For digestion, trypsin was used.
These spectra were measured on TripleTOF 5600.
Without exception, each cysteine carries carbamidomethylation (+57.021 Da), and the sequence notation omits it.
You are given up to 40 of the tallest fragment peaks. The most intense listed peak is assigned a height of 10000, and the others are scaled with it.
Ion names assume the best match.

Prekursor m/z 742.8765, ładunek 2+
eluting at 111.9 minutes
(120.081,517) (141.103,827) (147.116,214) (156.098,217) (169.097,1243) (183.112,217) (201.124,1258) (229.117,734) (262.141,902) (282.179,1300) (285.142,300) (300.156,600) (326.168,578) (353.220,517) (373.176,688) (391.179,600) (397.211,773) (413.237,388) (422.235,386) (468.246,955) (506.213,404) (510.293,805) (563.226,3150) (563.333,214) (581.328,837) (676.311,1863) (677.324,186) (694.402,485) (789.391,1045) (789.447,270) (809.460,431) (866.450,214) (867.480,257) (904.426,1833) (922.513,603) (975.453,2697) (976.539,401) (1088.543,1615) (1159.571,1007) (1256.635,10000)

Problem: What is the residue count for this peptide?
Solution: The peptide is 14 residues long.

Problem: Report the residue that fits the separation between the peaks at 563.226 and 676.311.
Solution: The interval measures 113.085 and matches leucine or isoleucine (L/I), residue mass 113.084.

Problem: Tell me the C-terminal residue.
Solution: K (lysine).

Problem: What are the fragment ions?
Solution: 262.141: y2+, 391.179: y3+, 506.213: y4+, 563.226: y5+, 676.311: y6+, 789.391: y7+, 904.426: y8+, 975.453: y9+, 1088.543: y10+, 1159.571: y11+, 1256.635: y12+, 229.117: b2+, 326.168: b3+, 397.211: b4+, 510.293: b5+, 581.328: b6+, 922.513: b9+, 373.176: y3-H2O+, 201.124: a2+, 141.103: PA-CO internal, 169.097: PA internal, 282.179: IPA internal, 300.156: LAD internal, 413.237: LADL internal, 468.246: PALAD internal

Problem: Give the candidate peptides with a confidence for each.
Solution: DIPALADLIGDEDK, 0.95